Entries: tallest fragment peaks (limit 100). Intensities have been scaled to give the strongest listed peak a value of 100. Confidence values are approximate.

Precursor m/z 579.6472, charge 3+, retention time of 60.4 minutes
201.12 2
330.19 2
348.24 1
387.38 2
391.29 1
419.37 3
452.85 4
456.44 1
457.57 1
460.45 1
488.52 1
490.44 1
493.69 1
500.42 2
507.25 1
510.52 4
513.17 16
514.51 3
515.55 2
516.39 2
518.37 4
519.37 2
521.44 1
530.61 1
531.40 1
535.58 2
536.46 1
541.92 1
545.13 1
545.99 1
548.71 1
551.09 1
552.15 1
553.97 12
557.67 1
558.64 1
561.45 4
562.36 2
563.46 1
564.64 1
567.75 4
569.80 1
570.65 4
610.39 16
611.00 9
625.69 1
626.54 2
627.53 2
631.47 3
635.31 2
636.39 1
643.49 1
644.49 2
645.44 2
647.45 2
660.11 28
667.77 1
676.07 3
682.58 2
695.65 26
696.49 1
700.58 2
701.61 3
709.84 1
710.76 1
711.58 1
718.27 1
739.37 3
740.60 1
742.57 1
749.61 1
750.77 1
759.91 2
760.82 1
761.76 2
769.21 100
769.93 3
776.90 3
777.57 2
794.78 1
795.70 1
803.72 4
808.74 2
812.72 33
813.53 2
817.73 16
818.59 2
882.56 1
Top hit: LSFAVLSDEKMEVLR (near certain)
Mods: none
Precursor error: +1.1 ppm
Matched intensity: 66%
Bonds covered: 9 of 14
Observed mass: 1735.920 Da
Ion assignments:
201.12,b2
330.19,b3-H2O
387.38,y3
419.37,b4
452.85,y7^2
500.42,b5-H2O
510.52,y8^2
513.17,y13^3
518.37,b5
519.37,b5 M+1
553.97,y9^2
610.39,y10^2
631.47,b6
660.11,y11^2
676.07,b12^2
695.65,y12^2
769.21,y13^2
812.72,y14^2

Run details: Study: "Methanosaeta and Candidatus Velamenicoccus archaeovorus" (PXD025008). Experimental condition: run type: fraction series; organism: Methanosaeta and Candidatus Velamenicoccus archaeovorus (enrichment culture); material: cells; medium: methanogenic medium with limonene as carbon source; fraction: gel slice 10. Proteins were proteolysed with trypsin. Measured on LTQ Orbitrap Velos (CID). MS2 resolution: low (0.5 m/z tolerance).